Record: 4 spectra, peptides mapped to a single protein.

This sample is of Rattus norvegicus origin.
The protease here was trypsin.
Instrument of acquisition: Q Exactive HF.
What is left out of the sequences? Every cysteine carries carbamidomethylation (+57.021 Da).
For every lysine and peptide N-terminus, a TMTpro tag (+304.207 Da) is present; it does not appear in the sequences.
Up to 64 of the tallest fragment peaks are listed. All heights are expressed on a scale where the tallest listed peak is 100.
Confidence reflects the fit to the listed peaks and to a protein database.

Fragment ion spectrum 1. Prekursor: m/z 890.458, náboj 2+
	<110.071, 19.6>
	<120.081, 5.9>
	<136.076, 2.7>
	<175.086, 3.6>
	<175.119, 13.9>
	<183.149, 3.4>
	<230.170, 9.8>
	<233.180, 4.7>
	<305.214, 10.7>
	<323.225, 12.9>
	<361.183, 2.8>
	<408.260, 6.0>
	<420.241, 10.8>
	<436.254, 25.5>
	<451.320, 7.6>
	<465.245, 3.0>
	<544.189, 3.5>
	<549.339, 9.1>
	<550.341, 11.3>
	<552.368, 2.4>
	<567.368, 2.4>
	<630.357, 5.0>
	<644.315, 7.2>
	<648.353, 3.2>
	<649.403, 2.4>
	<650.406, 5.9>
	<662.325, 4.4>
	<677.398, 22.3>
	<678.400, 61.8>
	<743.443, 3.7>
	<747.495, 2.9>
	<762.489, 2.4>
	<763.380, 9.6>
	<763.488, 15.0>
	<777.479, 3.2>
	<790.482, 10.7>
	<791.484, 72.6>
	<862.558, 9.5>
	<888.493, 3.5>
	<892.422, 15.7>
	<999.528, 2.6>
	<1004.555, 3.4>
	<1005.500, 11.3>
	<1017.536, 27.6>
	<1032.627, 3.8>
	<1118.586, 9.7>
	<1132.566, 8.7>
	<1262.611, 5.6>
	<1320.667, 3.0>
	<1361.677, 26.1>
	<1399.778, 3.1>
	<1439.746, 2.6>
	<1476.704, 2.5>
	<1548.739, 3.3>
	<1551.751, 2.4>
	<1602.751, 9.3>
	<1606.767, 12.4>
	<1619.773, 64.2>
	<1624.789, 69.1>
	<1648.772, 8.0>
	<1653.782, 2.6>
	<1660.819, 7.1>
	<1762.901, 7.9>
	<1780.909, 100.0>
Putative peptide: DVEDEILW(+15.99)VGER [0.90]
Explained peaks:
	<110.071, 19.6> = unassigned
	<120.081, 5.9> = unassigned
	<136.076, 2.7> = unassigned
	<175.086, 3.6> = unassigned
	<175.119, 13.9> = y1
	<183.149, 3.4> = unassigned
	<230.170, 9.8> = unassigned
	<233.180, 4.7> = unassigned
	<305.214, 10.7> = cleaved tag
	<323.225, 12.9> = unassigned
	<361.183, 2.8> = y3
	<408.260, 6.0> = unassigned
	<420.241, 10.8> = b1
	<436.254, 25.5> = unassigned
	<451.320, 7.6> = unassigned
	<465.245, 3.0> = unassigned
	<544.189, 3.5> = unassigned
	<549.339, 9.1> = unassigned
	<550.341, 11.3> = unassigned
	<552.368, 2.4> = unassigned
	<567.368, 2.4> = unassigned
	<630.357, 5.0> = unassigned
	<644.315, 7.2> = y5-H2O
	<648.353, 3.2> = b3
	<649.403, 2.4> = unassigned
	<650.406, 5.9> = unassigned
	<662.325, 4.4> = y5
	<677.398, 22.3> = unassigned
	<678.400, 61.8> = unassigned
	<743.443, 3.7> = unassigned
	<747.495, 2.9> = unassigned
	<762.489, 2.4> = unassigned
	<763.380, 9.6> = b4
	<763.488, 15.0> = unassigned
	<777.479, 3.2> = unassigned
	<790.482, 10.7> = unassigned
	<791.484, 72.6> = unassigned
	<862.558, 9.5> = unassigned
	<888.493, 3.5> = y7
	<892.422, 15.7> = b5
	<999.528, 2.6> = y8-H2O
	<1004.555, 3.4> = unassigned
	<1005.500, 11.3> = b6
	<1017.536, 27.6> = y8
	<1032.627, 3.8> = unassigned
	<1118.586, 9.7> = b7
	<1132.566, 8.7> = y9
	<1262.611, 5.6> = unassigned
	<1320.667, 3.0> = b8
	<1361.677, 26.1> = unassigned
	<1399.778, 3.1> = unassigned
	<1439.746, 2.6> = unassigned
	<1476.704, 2.5> = unassigned
	<1548.739, 3.3> = unassigned
	<1551.751, 2.4> = unassigned
	<1602.751, 9.3> = unassigned
	<1606.767, 12.4> = unassigned
	<1619.773, 64.2> = unassigned
	<1624.789, 69.1> = unassigned
	<1648.772, 8.0> = unassigned
	<1653.782, 2.6> = unassigned
	<1660.819, 7.1> = unassigned
	<1762.901, 7.9> = unassigned
	<1780.909, 100.0> = unassigned

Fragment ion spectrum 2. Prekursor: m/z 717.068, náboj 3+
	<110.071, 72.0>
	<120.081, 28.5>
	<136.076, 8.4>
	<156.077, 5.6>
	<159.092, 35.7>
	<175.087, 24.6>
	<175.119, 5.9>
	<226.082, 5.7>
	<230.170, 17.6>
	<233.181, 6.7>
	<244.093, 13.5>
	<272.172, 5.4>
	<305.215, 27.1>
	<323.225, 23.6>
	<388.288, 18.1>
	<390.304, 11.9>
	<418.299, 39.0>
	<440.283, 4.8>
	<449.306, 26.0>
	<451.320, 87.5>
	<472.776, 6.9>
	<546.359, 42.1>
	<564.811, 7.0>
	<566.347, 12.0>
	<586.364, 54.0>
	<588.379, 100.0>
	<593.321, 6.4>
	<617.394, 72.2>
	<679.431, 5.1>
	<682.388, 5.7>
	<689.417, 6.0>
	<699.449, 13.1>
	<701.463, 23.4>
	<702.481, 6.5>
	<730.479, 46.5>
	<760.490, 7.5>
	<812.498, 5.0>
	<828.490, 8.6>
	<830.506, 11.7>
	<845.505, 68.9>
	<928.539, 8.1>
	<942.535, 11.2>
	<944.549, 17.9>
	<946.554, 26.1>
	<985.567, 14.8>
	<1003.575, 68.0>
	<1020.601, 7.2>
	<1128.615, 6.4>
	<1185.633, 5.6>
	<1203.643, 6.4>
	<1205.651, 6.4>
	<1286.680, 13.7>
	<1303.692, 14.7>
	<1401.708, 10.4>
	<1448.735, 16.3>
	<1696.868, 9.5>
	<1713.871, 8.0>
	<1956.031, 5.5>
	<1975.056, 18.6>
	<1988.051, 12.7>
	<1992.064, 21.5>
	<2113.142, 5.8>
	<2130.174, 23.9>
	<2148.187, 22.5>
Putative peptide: LQALDTGW(+15.99)NELHK [0.90]
Explained peaks:
	<110.071, 72.0> = imm. H
	<120.081, 28.5> = unassigned
	<136.076, 8.4> = unassigned
	<156.077, 5.6> = unassigned
	<159.092, 35.7> = imm. W
	<175.087, 24.6> = unassigned
	<175.119, 5.9> = unassigned
	<226.082, 5.7> = NE-H2O internal
	<230.170, 17.6> = unassigned
	<233.181, 6.7> = unassigned
	<244.093, 13.5> = NE internal
	<272.172, 5.4> = unassigned
	<305.215, 27.1> = cleaved tag
	<323.225, 23.6> = unassigned
	<388.288, 18.1> = unassigned
	<390.304, 11.9> = a1
	<418.299, 39.0> = b1
	<440.283, 4.8> = unassigned
	<449.306, 26.0> = unassigned
	<451.320, 87.5> = y1
	<472.776, 6.9> = y5(2+)
	<546.359, 42.1> = b2
	<564.811, 7.0> = y6-H2O(2+)
	<566.347, 12.0> = unassigned
	<586.364, 54.0> = unassigned
	<588.379, 100.0> = y2
	<593.321, 6.4> = y7-H2O(2+)
	<617.394, 72.2> = b3
	<679.431, 5.1> = unassigned
	<682.388, 5.7> = unassigned
	<689.417, 6.0> = unassigned
	<699.449, 13.1> = unassigned
	<701.463, 23.4> = y3
	<702.481, 6.5> = a4
	<730.479, 46.5> = b4
	<760.490, 7.5> = unassigned
	<812.498, 5.0> = y4-H2O
	<828.490, 8.6> = unassigned
	<830.506, 11.7> = y4
	<845.505, 68.9> = b5
	<928.539, 8.1> = b6-H2O
	<942.535, 11.2> = unassigned
	<944.549, 17.9> = y5
	<946.554, 26.1> = b6
	<985.567, 14.8> = b7-H2O
	<1003.575, 68.0> = b7
	<1020.601, 7.2> = unassigned
	<1128.615, 6.4> = y6-H2O
	<1185.633, 5.6> = y7-H2O
	<1203.643, 6.4> = y7
	<1205.651, 6.4> = b8
	<1286.680, 13.7> = y8-H2O
	<1303.692, 14.7> = unassigned
	<1401.708, 10.4> = y9-H2O
	<1448.735, 16.3> = b10
	<1696.868, 9.5> = unassigned
	<1713.871, 8.0> = unassigned
	<1956.031, 5.5> = unassigned
	<1975.056, 18.6> = unassigned
	<1988.051, 12.7> = unassigned
	<1992.064, 21.5> = unassigned
	<2113.142, 5.8> = unassigned
	<2130.174, 23.9> = unassigned
	<2148.187, 22.5> = unassigned

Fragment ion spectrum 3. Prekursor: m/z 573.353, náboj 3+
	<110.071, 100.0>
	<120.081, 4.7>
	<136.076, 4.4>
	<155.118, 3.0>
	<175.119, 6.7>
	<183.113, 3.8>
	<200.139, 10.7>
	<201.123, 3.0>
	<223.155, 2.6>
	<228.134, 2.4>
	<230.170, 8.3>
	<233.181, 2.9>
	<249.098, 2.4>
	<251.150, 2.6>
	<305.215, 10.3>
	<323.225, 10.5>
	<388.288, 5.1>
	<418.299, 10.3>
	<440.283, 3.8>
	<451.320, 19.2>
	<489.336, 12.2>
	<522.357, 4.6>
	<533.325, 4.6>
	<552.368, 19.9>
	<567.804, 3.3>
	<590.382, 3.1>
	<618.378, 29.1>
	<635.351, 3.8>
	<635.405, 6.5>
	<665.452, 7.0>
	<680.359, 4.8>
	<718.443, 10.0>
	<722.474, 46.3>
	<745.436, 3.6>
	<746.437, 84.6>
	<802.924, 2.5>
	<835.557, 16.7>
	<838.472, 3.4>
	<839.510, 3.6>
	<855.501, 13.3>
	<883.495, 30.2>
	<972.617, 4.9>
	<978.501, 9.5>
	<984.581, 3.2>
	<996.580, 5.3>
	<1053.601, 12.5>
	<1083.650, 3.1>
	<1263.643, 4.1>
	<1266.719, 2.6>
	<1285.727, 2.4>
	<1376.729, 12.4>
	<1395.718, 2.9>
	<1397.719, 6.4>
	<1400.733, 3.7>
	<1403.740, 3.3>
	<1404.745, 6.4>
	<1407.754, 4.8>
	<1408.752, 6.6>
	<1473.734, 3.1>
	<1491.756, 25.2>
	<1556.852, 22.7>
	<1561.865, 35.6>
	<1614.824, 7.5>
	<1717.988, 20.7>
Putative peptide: LAEQHLGLTK [0.99]
Explained peaks:
	<110.071, 100.0> = imm. H
	<120.081, 4.7> = unassigned
	<136.076, 4.4> = unassigned
	<155.118, 3.0> = unassigned
	<175.119, 6.7> = unassigned
	<183.113, 3.8> = unassigned
	<200.139, 10.7> = unassigned
	<201.123, 3.0> = unassigned
	<223.155, 2.6> = HL-CO internal
	<228.134, 2.4> = unassigned
	<230.170, 8.3> = unassigned
	<233.181, 2.9> = unassigned
	<249.098, 2.4> = unassigned
	<251.150, 2.6> = HL internal
	<305.215, 10.3> = cleaved tag
	<323.225, 10.5> = unassigned
	<388.288, 5.1> = unassigned
	<418.299, 10.3> = b1
	<440.283, 3.8> = unassigned
	<451.320, 19.2> = y1
	<489.336, 12.2> = b2
	<522.357, 4.6> = unassigned
	<533.325, 4.6> = unassigned
	<552.368, 19.9> = y2
	<567.804, 3.3> = unassigned
	<590.382, 3.1> = a3
	<618.378, 29.1> = b3
	<635.351, 3.8> = unassigned
	<635.405, 6.5> = unassigned
	<665.452, 7.0> = y3
	<680.359, 4.8> = unassigned
	<718.443, 10.0> = a4
	<722.474, 46.3> = y4
	<745.436, 3.6> = unassigned
	<746.437, 84.6> = b4
	<802.924, 2.5> = unassigned
	<835.557, 16.7> = y5
	<838.472, 3.4> = unassigned
	<839.510, 3.6> = unassigned
	<855.501, 13.3> = a5
	<883.495, 30.2> = b5
	<972.617, 4.9> = y6
	<978.501, 9.5> = unassigned
	<984.581, 3.2> = unassigned
	<996.580, 5.3> = b6
	<1053.601, 12.5> = b7
	<1083.650, 3.1> = y7-NH3
	<1263.643, 4.1> = unassigned
	<1266.719, 2.6> = unassigned
	<1285.727, 2.4> = unassigned
	<1376.729, 12.4> = unassigned
	<1395.718, 2.9> = unassigned
	<1397.719, 6.4> = unassigned
	<1400.733, 3.7> = unassigned
	<1403.740, 3.3> = unassigned
	<1404.745, 6.4> = unassigned
	<1407.754, 4.8> = unassigned
	<1408.752, 6.6> = unassigned
	<1473.734, 3.1> = unassigned
	<1491.756, 25.2> = unassigned
	<1556.852, 22.7> = unassigned
	<1561.865, 35.6> = unassigned
	<1614.824, 7.5> = unassigned
	<1717.988, 20.7> = unassigned

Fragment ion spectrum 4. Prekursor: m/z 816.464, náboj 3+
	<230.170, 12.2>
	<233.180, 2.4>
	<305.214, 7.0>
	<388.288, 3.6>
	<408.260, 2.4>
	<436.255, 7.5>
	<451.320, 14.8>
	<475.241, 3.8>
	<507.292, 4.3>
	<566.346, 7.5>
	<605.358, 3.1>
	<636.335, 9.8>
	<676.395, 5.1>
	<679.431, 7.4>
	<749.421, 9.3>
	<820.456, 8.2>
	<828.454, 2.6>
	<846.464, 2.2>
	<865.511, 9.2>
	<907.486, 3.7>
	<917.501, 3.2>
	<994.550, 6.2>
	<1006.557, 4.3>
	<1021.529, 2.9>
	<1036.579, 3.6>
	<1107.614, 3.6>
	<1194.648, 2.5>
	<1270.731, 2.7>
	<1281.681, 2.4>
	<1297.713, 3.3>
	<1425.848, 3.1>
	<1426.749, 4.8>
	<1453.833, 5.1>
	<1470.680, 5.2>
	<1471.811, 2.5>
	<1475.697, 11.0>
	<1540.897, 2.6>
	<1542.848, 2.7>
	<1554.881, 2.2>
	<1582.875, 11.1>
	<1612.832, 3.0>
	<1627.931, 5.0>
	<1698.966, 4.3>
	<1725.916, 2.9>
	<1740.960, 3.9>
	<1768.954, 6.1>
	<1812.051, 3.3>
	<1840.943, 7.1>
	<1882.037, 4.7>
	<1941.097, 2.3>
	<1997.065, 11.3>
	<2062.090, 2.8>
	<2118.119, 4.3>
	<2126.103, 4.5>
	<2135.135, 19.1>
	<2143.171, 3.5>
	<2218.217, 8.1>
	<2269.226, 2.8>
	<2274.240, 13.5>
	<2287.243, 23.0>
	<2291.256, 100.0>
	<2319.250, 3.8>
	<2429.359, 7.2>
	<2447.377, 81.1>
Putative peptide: MAELASNKEWLDK [0.99]
Explained peaks:
	<230.170, 12.2> = unassigned
	<233.180, 2.4> = unassigned
	<305.214, 7.0> = cleaved tag
	<388.288, 3.6> = unassigned
	<408.260, 2.4> = a1
	<436.255, 7.5> = b1
	<451.320, 14.8> = y1
	<475.241, 3.8> = unassigned
	<507.292, 4.3> = b2
	<566.346, 7.5> = y2
	<605.358, 3.1> = unassigned
	<636.335, 9.8> = b3
	<676.395, 5.1> = NKE internal
	<679.431, 7.4> = y3
	<749.421, 9.3> = b4
	<820.456, 8.2> = b5
	<828.454, 2.6> = unassigned
	<846.464, 2.2> = unassigned
	<865.511, 9.2> = y4
	<907.486, 3.7> = b6
	<917.501, 3.2> = unassigned
	<994.550, 6.2> = y5
	<1006.557, 4.3> = unassigned
	<1021.529, 2.9> = b7
	<1036.579, 3.6> = unassigned
	<1107.614, 3.6> = unassigned
	<1194.648, 2.5> = unassigned
	<1270.731, 2.7> = unassigned
	<1281.681, 2.4> = unassigned
	<1297.713, 3.3> = unassigned
	<1425.848, 3.1> = unassigned
	<1426.749, 4.8> = unassigned
	<1453.833, 5.1> = b8
	<1470.680, 5.2> = unassigned
	<1471.811, 2.5> = unassigned
	<1475.697, 11.0> = unassigned
	<1540.897, 2.6> = y7
	<1542.848, 2.7> = unassigned
	<1554.881, 2.2> = a9
	<1582.875, 11.1> = b9
	<1612.832, 3.0> = unassigned
	<1627.931, 5.0> = y8
	<1698.966, 4.3> = y9
	<1725.916, 2.9> = unassigned
	<1740.960, 3.9> = a10
	<1768.954, 6.1> = b10
	<1812.051, 3.3> = y10
	<1840.943, 7.1> = unassigned
	<1882.037, 4.7> = b11
	<1941.097, 2.3> = y11
	<1997.065, 11.3> = b12
	<2062.090, 2.8> = unassigned
	<2118.119, 4.3> = unassigned
	<2126.103, 4.5> = unassigned
	<2135.135, 19.1> = unassigned
	<2143.171, 3.5> = unassigned
	<2218.217, 8.1> = unassigned
	<2269.226, 2.8> = unassigned
	<2274.240, 13.5> = unassigned
	<2287.243, 23.0> = unassigned
	<2291.256, 100.0> = unassigned
	<2319.250, 3.8> = unassigned
	<2429.359, 7.2> = unassigned
	<2447.377, 81.1> = prec

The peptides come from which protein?
Spectrin beta chain (Sptbn1, A6JQC5).